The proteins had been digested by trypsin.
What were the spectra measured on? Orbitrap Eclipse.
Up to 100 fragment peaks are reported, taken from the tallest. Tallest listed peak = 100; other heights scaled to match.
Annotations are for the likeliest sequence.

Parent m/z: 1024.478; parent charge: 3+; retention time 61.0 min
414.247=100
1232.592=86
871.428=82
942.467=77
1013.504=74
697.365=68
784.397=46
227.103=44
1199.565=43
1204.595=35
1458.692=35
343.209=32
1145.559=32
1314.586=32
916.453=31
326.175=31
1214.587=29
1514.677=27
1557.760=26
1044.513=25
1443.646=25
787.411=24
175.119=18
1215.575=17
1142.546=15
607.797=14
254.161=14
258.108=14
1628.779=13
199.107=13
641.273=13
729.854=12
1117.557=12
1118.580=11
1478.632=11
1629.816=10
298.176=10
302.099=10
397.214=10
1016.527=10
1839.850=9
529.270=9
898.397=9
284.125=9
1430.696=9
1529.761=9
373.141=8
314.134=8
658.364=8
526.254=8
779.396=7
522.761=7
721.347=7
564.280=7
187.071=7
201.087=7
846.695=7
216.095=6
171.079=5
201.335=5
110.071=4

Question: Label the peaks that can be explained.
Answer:
mz,ion
175.119,y1
187.071,int GE
199.107,int PE-CO
201.087,int AE
227.103,int PE
254.161,b2
258.108,int EQ
284.125,int PAD
302.099,int EDG
314.134,int SPE
343.209,y3
414.247,y4
522.761,b9++
526.254,int PEVAE
529.270,y5
564.280,b10-H2O++
607.797,b11-H2O++
658.364,b6
697.365,y7
729.854,b13++
784.397,y8
787.411,b7
871.428,y9
916.453,b8
942.467,y10
1013.504,y11
1044.513,b9
1142.546,y12
1145.559,b10
1199.565,y13
1204.595,a11
1214.587,b11-H2O
1215.575,b11-NH3
1232.592,b11
1314.586,y14
1430.696,a13
1443.646,y15
1458.692,b13
1514.677,y16
1529.761,a14
1557.760,b14
1628.779,b15
1839.850,y19

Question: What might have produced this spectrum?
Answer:
  RPGFSLEEQTSPEVAEDGEAASSPADAPAR 0.99

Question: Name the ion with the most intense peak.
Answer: m/z: 414.247 | Ion: y4 | Description: the last 4 residues (APAR), charge 1+

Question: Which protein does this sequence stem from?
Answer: Dynein heavy chain, cytoplasmic (TGME49_294550, S8FCG7), residues 117 to 146.

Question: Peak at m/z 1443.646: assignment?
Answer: The peak at m/z 1443.646 is y15: the last 15 residues (EDGEAASSPADAPAR), charge 1+.